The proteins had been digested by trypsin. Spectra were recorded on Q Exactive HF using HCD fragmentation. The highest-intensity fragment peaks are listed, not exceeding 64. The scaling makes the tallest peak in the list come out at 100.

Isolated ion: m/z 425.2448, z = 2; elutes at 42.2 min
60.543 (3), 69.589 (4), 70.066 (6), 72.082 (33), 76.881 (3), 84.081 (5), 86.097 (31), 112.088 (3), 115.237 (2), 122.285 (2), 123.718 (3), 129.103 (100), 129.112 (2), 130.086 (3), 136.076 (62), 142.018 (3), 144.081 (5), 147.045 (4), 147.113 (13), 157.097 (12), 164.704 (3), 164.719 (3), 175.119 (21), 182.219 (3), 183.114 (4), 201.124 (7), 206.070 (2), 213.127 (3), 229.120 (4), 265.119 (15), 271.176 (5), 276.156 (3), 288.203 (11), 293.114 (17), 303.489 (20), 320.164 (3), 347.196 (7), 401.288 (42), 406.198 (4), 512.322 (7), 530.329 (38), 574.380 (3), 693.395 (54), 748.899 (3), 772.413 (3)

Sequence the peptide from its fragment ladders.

Precursor (2+) at m/z 425.2448: neutral mass 848.475 Da.

Reading the y ions from the C-terminus, with water plus a proton (19.018) as the start:
y1 175.119: +156.101 = R
y2 288.203: +113.084 = L/I
y3 401.288: +113.085 = L/I
y4 530.329: +129.041 = E
y5 693.395: +163.066 = Y
Final y -> MH+: 156.09 = a gap (could be R, or G + V, in either order)

Reading the b ions from the N-terminus, with a proton (1.007) as the start:
b ion 157.097: +156.090 = a gap (could be R, or G + V, in either order)
b ion 320.164: +163.067 = Y

What the steps support is {156.090}YELLR; they leave the rest open. L is written for L/I.

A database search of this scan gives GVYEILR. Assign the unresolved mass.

- GV: calculated 156.090, observed 156.090
The peptide's calculated mass is 848.476 Da.

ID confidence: confident, 99%
Peak assignments:
mz,ion
72.082,imm. V
86.097,imm. L/I
112.088,imm. R-NH3
129.103,a2
129.112,imm. R
136.076,imm. Y
157.097,b2
175.119,y1
265.119,internal YE-CO
271.176,y2-NH3
288.203,y2
293.114,internal YE
320.164,b3
401.288,y3
406.198,internal YEI
512.322,y4-H2O
530.329,y4
693.395,y5